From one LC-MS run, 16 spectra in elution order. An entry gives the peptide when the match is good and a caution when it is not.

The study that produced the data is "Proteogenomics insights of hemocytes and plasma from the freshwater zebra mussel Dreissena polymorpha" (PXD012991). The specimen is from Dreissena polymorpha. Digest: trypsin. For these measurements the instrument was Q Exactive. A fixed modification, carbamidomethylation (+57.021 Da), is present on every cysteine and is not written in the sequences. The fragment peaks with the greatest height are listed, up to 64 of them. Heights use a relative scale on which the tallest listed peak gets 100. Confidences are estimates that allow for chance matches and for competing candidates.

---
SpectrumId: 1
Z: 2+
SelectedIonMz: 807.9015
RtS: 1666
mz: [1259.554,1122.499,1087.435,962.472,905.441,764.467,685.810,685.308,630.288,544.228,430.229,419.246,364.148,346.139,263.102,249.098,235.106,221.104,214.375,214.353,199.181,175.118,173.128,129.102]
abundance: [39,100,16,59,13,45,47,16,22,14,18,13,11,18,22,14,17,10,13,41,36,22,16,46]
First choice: IIQHCGTQQEMLR as its M+1 isotope (prob. 0.99)
Calculated monoisotopic mass: 1612.7814 Da; Share of listed intensity explained: 55%; Cleavages seen: 6 of 12; Precursor neutral mass: 1613.788 Da (M+1 peak); Order not fixed by the main ion series: I1-Q3, T7-E10, M11-L12
Matched peaks:
  1122.499 y9
  962.472 y8
  685.810 y11-NH3(2+)
  1259.554 y10
  199.181 a2
  630.288 y10(2+)
  175.118 y1
  685.308 y11-H2O(2+)
  419.246 y3
  905.441 y7

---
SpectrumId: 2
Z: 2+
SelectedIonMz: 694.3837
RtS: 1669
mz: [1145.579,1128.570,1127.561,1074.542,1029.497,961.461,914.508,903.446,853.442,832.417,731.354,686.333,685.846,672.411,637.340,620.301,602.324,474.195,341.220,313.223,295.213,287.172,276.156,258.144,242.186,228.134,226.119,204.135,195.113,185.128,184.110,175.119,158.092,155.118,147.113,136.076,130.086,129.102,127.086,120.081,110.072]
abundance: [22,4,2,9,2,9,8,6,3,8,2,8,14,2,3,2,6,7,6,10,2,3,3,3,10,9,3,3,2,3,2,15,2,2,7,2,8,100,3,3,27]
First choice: LKALETENNNLK as its M+1 isotope (prob. 0.99)
Calculated monoisotopic mass: 1385.7514 Da; Share of listed intensity explained: 58%; Cleavages seen: 8 of 11; Precursor neutral mass: 1386.753 Da (M+1 peak); Order not fixed by the main ion series: T6-E7
Matched peaks:
  129.102 y1-H2O
  1145.579 y10
  242.186 b2
  313.223 b3
  1074.542 y9
  961.461 y8
  832.417 y7
  130.086 y1-NH3
  147.113 y1
  602.324 y5
  1128.570 b10 isotope
  637.340 y11(2+)
  1127.561 b10
  295.213 b3-H2O

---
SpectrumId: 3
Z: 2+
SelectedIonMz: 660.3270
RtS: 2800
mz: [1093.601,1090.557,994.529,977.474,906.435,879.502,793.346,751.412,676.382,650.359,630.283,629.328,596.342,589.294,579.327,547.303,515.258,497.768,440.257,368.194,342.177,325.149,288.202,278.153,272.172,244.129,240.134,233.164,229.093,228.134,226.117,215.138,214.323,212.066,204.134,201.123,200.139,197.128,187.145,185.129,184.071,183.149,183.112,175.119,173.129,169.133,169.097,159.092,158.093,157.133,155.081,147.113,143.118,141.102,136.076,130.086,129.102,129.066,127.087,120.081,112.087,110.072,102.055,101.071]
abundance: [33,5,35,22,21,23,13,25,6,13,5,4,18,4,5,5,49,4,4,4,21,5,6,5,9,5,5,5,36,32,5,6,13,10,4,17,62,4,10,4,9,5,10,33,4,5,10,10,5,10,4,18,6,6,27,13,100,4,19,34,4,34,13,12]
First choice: NNLALYDGPEGR as its M+1 isotope (prob. 0.99)
Calculated monoisotopic mass: 1317.6313 Da; Share of listed intensity explained: 28%; Cleavages seen: 7 of 11; Precursor neutral mass: 1318.639 Da (M+1 peak); Order not fixed by the main ion series: G8-G11
Matched peaks:
  515.258 y5
  229.093 b2
  175.119 y1
  136.076 Y immonium
  977.474 y9
  342.177 b3
  906.435 y8
  793.346 y7
  102.055 E immonium
  212.066 b2-NH3
  1090.557 y10
  158.093 y1-NH3
  630.283 y6
  325.149 b3-NH3
  112.087 R-NH3 immonium

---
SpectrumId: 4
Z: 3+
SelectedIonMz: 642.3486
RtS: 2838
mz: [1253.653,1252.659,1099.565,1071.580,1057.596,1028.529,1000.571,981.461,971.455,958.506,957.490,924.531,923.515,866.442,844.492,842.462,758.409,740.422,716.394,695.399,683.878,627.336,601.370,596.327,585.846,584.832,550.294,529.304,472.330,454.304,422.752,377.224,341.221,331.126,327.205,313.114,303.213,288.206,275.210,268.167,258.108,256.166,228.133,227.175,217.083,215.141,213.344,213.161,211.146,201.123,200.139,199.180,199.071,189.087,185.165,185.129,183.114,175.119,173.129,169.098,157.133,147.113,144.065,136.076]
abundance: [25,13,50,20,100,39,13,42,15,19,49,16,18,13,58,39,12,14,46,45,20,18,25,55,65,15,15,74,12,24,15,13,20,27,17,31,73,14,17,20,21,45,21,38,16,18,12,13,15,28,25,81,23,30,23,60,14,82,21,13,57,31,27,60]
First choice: DTNLLLSNQYEDIKKK as its M+3 isotope (prob. 0.55) or DTNLLLSN(deam)QYEDIKKK as its M+2 isotope (prob. 0.10)
A deamidated peptide is hard to tell from a heavier isotope of the unmodified one.
Precursor neutral mass: 1924.024 Da (M+3 peak)
Matched peaks (top candidate):
  136.076 Y immonium
  313.114 b3-H2O
  147.113 y1
  189.087 a2
  331.126 b3
  1253.653 y10 isotope
  199.071 b2-H2O
  923.515 y7
  275.210 y2
  217.083 b2
  1252.659 y10

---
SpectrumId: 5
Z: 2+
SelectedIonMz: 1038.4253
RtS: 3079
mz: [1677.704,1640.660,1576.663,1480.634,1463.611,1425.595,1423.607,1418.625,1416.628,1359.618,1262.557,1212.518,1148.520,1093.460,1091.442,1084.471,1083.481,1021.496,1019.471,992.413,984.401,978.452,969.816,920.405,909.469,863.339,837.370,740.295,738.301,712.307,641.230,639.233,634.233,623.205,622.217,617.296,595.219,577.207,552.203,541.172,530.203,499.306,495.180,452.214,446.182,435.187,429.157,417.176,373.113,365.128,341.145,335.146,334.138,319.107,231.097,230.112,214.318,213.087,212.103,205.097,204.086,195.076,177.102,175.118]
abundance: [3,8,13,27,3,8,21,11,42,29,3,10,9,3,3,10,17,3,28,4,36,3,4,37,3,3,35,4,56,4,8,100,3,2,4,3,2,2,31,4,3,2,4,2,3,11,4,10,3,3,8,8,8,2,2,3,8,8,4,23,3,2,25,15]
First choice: GFETCGPNEVM(ox)VVSGCCR as its M+1 isotope (prob. 0.99)
Calculated monoisotopic mass: 2073.8377 Da; Share of listed intensity explained: 88%; Cleavages seen: 15 of 17; Precursor neutral mass: 2074.836 Da (M+1 peak); Order not fixed by the main ion series: G1-F2, P7-N8
Matched peaks:
  639.233 y5
  738.301 y6
  1416.628 y13-CH4SO
  920.405 y8-CH4SO
  984.401 y8
  837.370 y7
  552.203 y4
  1359.618 y12-CH4SO
  1019.471 y9-CH4SO
  1480.634 y13
  177.102 a2
  205.097 b2
  1423.607 y12
  1083.481 y9
  175.118 y1
  1576.663 y14-CH4SO
  435.187 b4
  1418.625 b13-H2O
  1212.518 y10
  417.176 b4-H2O
  1148.520 y10-CH4SO
  341.145 int(PNE)
  1640.660 y14
  334.138 b3
  213.087 int(ET-H2O)
  335.146 y2
  212.103 int(PN)
  429.157 int(CGPN)
  495.180 y3
  712.307 y12(2+)
  1262.557 y11-CH4SO
  634.233 b6-H2O
  1463.611 y13-NH3
  1677.704 y15-CH4SO
  863.339 b8
  1091.442 b10
  577.207 b5-H2O
  231.097 int(ET)
  595.219 b5
  319.107 int(TCG)

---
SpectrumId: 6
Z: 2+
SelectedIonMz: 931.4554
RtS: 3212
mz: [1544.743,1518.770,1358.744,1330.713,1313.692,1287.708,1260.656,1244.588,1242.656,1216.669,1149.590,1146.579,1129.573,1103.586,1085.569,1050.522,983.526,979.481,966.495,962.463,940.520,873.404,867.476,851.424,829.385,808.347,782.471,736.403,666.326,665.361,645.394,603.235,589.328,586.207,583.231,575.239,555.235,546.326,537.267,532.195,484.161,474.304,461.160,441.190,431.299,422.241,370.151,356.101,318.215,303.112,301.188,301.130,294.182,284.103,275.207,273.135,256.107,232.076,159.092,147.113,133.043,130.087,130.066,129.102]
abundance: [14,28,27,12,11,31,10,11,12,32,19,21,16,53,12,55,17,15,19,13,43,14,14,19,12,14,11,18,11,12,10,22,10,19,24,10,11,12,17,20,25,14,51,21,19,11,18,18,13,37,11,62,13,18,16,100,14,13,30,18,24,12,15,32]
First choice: not identified
Precursor neutral mass: 1860.896 Da

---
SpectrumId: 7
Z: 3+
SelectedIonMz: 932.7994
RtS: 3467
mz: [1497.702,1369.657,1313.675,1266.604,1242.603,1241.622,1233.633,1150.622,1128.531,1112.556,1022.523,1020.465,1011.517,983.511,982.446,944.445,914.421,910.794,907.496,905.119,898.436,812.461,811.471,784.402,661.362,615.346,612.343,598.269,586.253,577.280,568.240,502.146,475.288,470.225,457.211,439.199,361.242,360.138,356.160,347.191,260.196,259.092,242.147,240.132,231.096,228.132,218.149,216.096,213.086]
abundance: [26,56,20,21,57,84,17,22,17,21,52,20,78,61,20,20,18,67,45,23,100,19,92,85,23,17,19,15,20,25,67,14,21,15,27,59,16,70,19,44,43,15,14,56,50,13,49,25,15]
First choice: VREQVGDNITEQQM(ox)KDFVWNTLK as its M+2 isotope (prob. 0.99)
Calculated monoisotopic mass: 2793.3756 Da; Share of listed intensity explained: 43%; Cleavages seen: 15 of 22; Precursor neutral mass: 2795.376 Da (M+2 peak); Order not fixed by the main ion series: V1-V5, G6-D7, F17-V18, L22-K23
Matched peaks:
  898.436 b8
  784.402 b7
  1241.622 b11
  1011.517 b9
  910.794 precursor-CH4SO(3+)
  1369.657 b12
  1022.523 y8
  907.496 y7
  260.196 y2
  1497.702 b13
  661.362 y5
  1150.622 y9
  475.288 y4
  1112.556 b10
  944.445 b16(2+)
  612.343 b5
  361.242 y3

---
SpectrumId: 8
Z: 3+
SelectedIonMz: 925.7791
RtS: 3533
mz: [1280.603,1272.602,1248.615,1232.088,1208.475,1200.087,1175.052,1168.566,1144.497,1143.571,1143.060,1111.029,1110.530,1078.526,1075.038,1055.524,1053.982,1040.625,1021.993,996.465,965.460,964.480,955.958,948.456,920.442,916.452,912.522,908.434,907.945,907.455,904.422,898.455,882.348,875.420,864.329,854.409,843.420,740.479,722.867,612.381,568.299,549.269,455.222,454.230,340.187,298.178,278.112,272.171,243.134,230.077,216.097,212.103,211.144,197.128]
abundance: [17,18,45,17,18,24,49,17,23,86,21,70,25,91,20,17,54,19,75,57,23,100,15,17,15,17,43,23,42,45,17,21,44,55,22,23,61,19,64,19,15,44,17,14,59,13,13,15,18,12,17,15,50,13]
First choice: GASPLELDNQGM(ox)TPLHYACFAGRPR as its M+1 isotope (prob. 0.90)
Calculated monoisotopic mass: 2773.3065 Da; Share of listed intensity explained: 39%; Cleavages seen: 9 of 24; Precursor neutral mass: 2774.315 Da (M+1 peak); Order not fixed by the main ion series: G1-S3, P4-L5, N9-Q10, G11-T13, P14-H16, Y17-R23, P24-R25
Matched peaks:
  1078.526 y19-CH4SO(2+)
  1111.029 y19(2+) isotope
  722.867 y12(2+)
  843.420 y15-CH4SO(2+)
  340.187 int(PLE)
  996.465 y17(2+)
  875.420 y15(2+)
  1053.982 y18(2+)
  1175.052 y20(2+)
  549.269 y9(2+)
  1110.530 y19(2+)
  216.097 b3
  272.171 y2
  568.299 int(PLELD)
  298.178 int(SPL)

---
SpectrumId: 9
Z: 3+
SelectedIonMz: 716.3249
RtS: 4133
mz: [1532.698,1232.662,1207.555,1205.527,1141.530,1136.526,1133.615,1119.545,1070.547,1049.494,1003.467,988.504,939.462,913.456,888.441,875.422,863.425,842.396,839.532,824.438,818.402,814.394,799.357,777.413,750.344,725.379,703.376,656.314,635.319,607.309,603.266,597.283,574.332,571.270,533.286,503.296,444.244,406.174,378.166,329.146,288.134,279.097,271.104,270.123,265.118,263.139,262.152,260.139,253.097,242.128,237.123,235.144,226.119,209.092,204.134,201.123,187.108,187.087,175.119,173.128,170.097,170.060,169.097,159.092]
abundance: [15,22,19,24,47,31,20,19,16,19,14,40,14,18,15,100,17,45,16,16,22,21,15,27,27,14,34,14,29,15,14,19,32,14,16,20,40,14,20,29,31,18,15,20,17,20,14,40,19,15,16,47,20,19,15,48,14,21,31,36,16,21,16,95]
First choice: WTYVYDISDDYKQM(ox)FR as its M+1 isotope (prob. 0.90)
Calculated monoisotopic mass: 2144.9513 Da; Share of listed intensity explained: 29%; Cleavages seen: 7 of 15; Precursor neutral mass: 2145.953 Da (M+1 peak); Order not fixed by the main ion series: W1-T2, Y3-I7, S8-D9, Q13-F15
Matched peaks:
  159.092 W immonium
  1141.530 y9-CH4SO
  260.139 a2
  288.134 b2
  175.119 y1
  1205.527 y9
  270.123 b2-H2O
  378.166 int(VYD)
  597.283 y4
  824.438 y6-CH4SO
  533.286 y4-CH4SO
  888.441 y6
  1532.698 y12-CH4SO
  725.379 y5
  603.266 y9(2+)
  1003.467 y7
  939.462 y7-CH4SO
  571.270 y9-CH4SO(2+)

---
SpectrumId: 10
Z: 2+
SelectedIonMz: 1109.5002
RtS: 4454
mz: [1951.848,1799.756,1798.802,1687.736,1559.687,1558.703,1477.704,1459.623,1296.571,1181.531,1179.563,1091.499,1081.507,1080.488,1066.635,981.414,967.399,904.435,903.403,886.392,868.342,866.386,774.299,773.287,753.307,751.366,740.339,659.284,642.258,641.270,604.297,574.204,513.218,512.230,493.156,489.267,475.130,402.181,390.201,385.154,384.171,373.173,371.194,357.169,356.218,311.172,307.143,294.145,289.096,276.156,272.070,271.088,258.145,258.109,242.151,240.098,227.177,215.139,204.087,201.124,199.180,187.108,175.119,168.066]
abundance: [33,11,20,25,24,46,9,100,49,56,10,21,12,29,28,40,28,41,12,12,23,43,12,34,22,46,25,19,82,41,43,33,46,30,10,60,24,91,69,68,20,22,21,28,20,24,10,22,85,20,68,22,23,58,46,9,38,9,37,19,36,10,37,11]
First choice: QCLQEVYDTVDDFDVNEK as its M+1 isotope (prob. 0.90)
Calculated monoisotopic mass: 2215.9579 Da; Share of listed intensity explained: 68%; Cleavages seen: 15 of 17; Precursor neutral mass: 2216.986 Da (M+1 peak); Order not fixed by the main ion series: Q1-C2, E17-K18
Matched peaks:
  1459.623 y12
  402.181 b3
  289.096 b2
  642.258 b5-NH3
  390.201 y3
  385.154 b3-NH3
  272.070 b2-NH3
  489.267 y4
  258.109 int(QE)
  1181.531 y10
  1296.571 y11
  1558.703 y13
  242.151 int(LQ)
  751.366 y6
  513.218 b4-NH3
  604.297 y5
  866.386 y7
  641.270 b5-H2O
  981.414 y8
  512.230 b4-H2O
  1080.488 y9
  740.339 b6-H2O
  1687.736 y14
  258.145 y2-H2O
  271.088 b2-H2O
  373.173 y3-NH3
  371.194 int(LQE)
  276.156 y2
  384.171 b3-H2O
  659.284 b5
  201.124 int(TV)
  903.403 b7-H2O
  493.156 int(DDFD)
  240.098 int(QE-H2O)

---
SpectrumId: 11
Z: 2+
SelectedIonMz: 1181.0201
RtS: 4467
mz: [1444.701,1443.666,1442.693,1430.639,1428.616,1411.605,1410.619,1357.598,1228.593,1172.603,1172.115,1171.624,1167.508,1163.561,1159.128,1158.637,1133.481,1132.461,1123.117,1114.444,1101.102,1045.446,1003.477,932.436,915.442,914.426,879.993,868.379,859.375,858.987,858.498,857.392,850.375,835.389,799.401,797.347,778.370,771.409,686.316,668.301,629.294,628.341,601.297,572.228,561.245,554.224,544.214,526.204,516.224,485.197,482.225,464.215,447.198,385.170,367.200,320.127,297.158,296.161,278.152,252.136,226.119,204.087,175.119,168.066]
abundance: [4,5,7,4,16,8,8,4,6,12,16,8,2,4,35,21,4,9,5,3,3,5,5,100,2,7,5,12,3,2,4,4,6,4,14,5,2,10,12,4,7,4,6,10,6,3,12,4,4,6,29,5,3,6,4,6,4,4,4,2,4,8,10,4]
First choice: FGGGGANPGGSGESPQAPPTADFGID as its M+1 isotope (prob. 0.90)
Calculated monoisotopic mass: 2359.0353 Da; Share of listed intensity explained: 47%; Cleavages seen: 8 of 25; Precursor neutral mass: 2360.026 Da (M+1 peak); Order not fixed by the main ion series: F1-A6, P8-S11, G12-E13, P15-Q16, P19-D26
Matched peaks:
  932.436 y9
  482.225 int(PPTAD)
  1428.616 b17
  544.214 b7-NH3
  1132.461 b14
  1411.605 b17-NH3
  1410.619 b17-H2O
  914.426 y9-H2O
  629.294 int(PPTADF)
  320.127 int(DFG)
  1228.593 y12
  561.245 b7
  1003.477 y10
  1045.446 b13
  296.161 int(PPT)
  367.200 int(APPT)
  1357.598 b16
  835.389 y8
  278.152 int(PPT-H2O)
  297.158 int(PQA)
  859.375 b11
  447.198 b6
  1114.444 b14-H2O

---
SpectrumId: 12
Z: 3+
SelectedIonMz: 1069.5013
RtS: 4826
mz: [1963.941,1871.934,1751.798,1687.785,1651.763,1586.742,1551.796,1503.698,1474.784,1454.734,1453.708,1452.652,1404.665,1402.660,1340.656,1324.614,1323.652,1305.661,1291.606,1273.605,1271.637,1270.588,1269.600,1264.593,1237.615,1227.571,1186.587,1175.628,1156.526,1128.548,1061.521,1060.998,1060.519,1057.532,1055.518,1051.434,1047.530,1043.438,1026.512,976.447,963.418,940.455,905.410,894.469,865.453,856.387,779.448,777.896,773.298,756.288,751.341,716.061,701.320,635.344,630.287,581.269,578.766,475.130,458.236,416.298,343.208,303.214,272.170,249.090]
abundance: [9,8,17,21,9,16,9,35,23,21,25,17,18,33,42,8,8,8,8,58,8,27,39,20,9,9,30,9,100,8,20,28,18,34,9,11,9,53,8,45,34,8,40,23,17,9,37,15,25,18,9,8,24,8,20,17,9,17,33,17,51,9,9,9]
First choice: SELGGHFEDAIIALTM(ox)TESEYDAYELKR as its M+2 isotope (prob. 0.90)
Calculated monoisotopic mass: 3203.4969 Da; Share of listed intensity explained: 47%; Cleavages seen: 16 of 27; Precursor neutral mass: 3205.482 Da (M+2 peak); Order not fixed by the main ion series: S1-H6, F7-A10, A23-E25, K27-R28
Matched peaks:
  1156.526 b11
  1273.605 y10
  1043.438 b10
  1340.656 b13
  1269.600 b12
  779.448 y6
  1503.698 y12
  1057.532 y8
  1402.660 y11
  1186.587 y9
  1453.708 b14
  894.469 y7
  1687.785 y14-CH4SO
  1751.798 y14
  581.269 b6
  416.298 y3
  1586.742 y13-CH4SO
  777.896 b15(2+)
  578.766 b11(2+)
  303.214 y2
  249.090 int(TM(ox))

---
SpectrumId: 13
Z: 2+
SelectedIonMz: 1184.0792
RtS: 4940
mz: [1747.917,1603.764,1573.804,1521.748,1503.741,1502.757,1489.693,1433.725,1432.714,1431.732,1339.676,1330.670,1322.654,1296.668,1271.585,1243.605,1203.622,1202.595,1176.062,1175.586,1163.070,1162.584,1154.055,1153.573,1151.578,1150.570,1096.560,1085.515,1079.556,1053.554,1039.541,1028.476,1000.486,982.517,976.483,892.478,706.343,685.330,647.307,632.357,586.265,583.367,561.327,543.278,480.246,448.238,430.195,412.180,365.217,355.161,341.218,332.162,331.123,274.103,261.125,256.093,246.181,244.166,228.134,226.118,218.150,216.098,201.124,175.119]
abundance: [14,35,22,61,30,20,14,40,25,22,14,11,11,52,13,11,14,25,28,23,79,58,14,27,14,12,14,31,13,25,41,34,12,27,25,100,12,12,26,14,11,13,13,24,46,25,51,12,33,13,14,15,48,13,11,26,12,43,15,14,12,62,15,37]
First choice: NTDVLYSAATQYFPYAISDVK as its M+1 isotope (prob. 0.99)
Calculated monoisotopic mass: 2365.1478 Da; Share of listed intensity explained: 34%; Cleavages seen: 16 of 20; Precursor neutral mass: 2366.144 Da (M+1 peak); Order not fixed by the main ion series: N1-T2, P14-Y15, S18-D19, V20-K21
Matched peaks:
  892.478 y8
  216.098 b2
  430.195 b4
  331.123 b3
  1039.541 y9
  647.307 int(PYAISD)
  1202.595 y10
  448.238 y4
  543.278 b5
  1431.732 y12
  1573.804 y14
  1502.757 y13
  332.162 int(PYA)
  632.357 y6
  561.327 y5
  246.181 y2
  412.180 b4-H2O
  706.343 b6
  1330.670 y11

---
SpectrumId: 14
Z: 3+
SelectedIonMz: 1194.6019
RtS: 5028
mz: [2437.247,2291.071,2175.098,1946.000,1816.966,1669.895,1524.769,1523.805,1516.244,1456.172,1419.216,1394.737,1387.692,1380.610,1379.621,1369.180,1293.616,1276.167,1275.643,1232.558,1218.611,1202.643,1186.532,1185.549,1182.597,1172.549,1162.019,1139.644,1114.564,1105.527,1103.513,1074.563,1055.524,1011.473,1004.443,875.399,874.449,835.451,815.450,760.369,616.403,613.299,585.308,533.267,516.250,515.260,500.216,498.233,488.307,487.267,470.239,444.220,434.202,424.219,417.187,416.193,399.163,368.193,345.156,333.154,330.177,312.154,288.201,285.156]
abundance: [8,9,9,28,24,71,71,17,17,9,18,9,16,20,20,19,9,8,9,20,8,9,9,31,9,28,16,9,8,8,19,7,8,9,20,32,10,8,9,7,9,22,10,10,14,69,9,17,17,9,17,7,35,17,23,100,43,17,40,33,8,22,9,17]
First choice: ANFTVPDVGMLFDEVEFPELQKEEAEKLVEK as its M+1 isotope (prob. 0.90)
Calculated monoisotopic mass: 3579.7695 Da; Share of listed intensity explained: 48%; Cleavages seen: 12 of 30; Precursor neutral mass: 3580.784 Da (M+1 peak); Order not fixed by the main ion series: A1-F3, P6-V8, G9-L11, F12-V15, P18-Q21, E23-E26, L28-K31
Matched peaks:
  416.193 b4-H2O
  1669.895 y14
  1524.769 y26(2+)
  515.260 b5-H2O
  434.202 b4
  333.154 b3
  1946.000 y16
  1816.966 y15
  312.154 int(VPD)
  613.299 b6-NH3
  1369.180 y23(2+)
  488.307 y4
  1516.244 y26-NH3(2+)
  516.250 b5-NH3
  533.267 b5
  1202.643 y10
  500.216 int(PDVGM)
  616.403 y5
  835.451 y14(2+)
  1218.611 y20(2+)
  1074.563 y9

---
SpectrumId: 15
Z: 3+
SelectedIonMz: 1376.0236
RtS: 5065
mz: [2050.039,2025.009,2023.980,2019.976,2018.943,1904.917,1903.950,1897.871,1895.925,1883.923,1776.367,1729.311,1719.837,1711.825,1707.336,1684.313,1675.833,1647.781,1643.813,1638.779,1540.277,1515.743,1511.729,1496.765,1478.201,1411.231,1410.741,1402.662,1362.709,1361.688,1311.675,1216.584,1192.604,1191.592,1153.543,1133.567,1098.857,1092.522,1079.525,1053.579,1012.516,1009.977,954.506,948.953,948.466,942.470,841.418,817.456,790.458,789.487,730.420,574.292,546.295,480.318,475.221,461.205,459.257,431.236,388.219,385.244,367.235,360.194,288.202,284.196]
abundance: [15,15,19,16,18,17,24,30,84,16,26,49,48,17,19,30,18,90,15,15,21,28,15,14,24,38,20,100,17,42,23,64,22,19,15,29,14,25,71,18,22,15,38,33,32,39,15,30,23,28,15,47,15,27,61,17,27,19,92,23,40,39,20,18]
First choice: QIQPLNLVYQIAGQGPEEYSYNQQGIVYNNELAPSGK as its M+3 isotope (prob. 0.45) or QIQPLNLVYQIAGQGPEEYSYN(deam)QQGIVYNNELAPSGK as its M+2 isotope (prob. 0.05)
A deamidated peptide is hard to tell from a heavier isotope of the unmodified one.
Precursor neutral mass: 4125.049 Da (M+3 peak)
Matched peaks (top candidate):
  388.219 y4
  1361.688 y13
  459.257 y5
  1092.522 y10
  790.458 b7-NH3
  1192.604 y11 isotope
  1191.592 y11

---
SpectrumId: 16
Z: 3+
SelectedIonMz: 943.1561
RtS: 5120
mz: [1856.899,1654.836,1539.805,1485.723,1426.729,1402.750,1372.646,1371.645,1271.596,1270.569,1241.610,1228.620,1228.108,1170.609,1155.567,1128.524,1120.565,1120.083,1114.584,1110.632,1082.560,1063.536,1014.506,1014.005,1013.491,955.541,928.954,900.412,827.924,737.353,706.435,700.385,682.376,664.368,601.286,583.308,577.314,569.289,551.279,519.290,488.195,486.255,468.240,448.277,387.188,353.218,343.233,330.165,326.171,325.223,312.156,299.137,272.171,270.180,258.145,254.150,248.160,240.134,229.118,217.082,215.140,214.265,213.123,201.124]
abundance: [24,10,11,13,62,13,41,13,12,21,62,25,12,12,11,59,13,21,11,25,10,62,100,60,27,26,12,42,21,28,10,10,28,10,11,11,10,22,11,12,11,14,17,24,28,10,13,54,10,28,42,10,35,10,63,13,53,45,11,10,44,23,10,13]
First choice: VGTLDTLVGLSDDLGKLDIYCESITK as its M+2 isotope (prob. 0.99)
Calculated monoisotopic mass: 2824.4416 Da; Share of listed intensity explained: 72%; Cleavages seen: 18 of 25; Precursor neutral mass: 2826.446 Da (M+2 peak); Order not fixed by the main ion series: V1-T3, G9-L10, S11-D12, G15-K16, S23-I24, T25-K26
Matched peaks:
  1014.506 y18(2+) isotope
  258.145 b3
  1426.729 y12
  1241.610 y10
  1063.536 y19(2+)
  1014.005 y18(2+)
  1128.524 y9
  330.165 int(TLD)
  248.160 y2
  240.134 b3-H2O
  215.140 int(TL)
  312.156 int(TLD-H2O)
  900.412 y7
  387.188 int(GTLD)
  737.353 y6
  682.376 b7-H2O
  1013.491 y8
  1856.899 y16
  448.277 y4
  569.289 b6-H2O
  1120.083 y20(2+)
  827.924 y14(2+)
  468.240 b5-H2O
  486.255 b5
  201.124 int(LS)
  343.233 y3-H2O
  1228.108 y22(2+)
  1170.609 y21(2+)
  928.954 y16(2+)
  1539.805 y13
  229.118 int(LD)
  270.180 int(LVG)
  1654.836 y14
  217.082 int(DT)
  353.218 b4-H2O
  577.314 y5
  700.385 b7